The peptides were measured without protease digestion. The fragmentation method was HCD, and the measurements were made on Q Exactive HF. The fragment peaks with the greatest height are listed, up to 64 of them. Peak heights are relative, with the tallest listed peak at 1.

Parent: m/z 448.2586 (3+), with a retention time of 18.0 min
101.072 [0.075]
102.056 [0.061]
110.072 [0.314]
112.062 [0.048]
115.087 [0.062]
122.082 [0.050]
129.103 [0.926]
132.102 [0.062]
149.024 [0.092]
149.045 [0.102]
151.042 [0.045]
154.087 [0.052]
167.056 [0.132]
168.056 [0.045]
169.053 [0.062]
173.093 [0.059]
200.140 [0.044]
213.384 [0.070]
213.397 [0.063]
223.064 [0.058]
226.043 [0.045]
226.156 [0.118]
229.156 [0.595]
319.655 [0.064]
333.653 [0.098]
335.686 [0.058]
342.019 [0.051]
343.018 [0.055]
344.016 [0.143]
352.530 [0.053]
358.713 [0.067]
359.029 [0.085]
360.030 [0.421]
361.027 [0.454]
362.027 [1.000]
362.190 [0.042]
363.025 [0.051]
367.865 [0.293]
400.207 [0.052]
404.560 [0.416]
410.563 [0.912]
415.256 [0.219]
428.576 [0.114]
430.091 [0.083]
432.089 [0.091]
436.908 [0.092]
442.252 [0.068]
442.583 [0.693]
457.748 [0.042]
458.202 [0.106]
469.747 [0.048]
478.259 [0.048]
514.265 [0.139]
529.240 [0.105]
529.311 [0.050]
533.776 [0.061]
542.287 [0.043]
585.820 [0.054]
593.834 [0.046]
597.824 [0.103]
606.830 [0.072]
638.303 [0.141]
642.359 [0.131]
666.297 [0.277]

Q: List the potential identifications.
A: RELDRERQKL
Assignment confidence: 0.99

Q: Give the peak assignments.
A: immonium Q = 101.072; immonium E = 102.056; y1 = 132.102; b5^2 = 335.686; b6^2 = 400.207; y6^2 = 415.256; precursor-H2O^3 = 442.252; precursor-NH3^3 = 442.583; b7-NH3^2 = 469.747; b7^2 = 478.259; b4 = 514.265; y8^2 = 529.311; b8-NH3^2 = 533.776; b8^2 = 542.287; y9^2 = 593.834; b9-NH3^2 = 597.824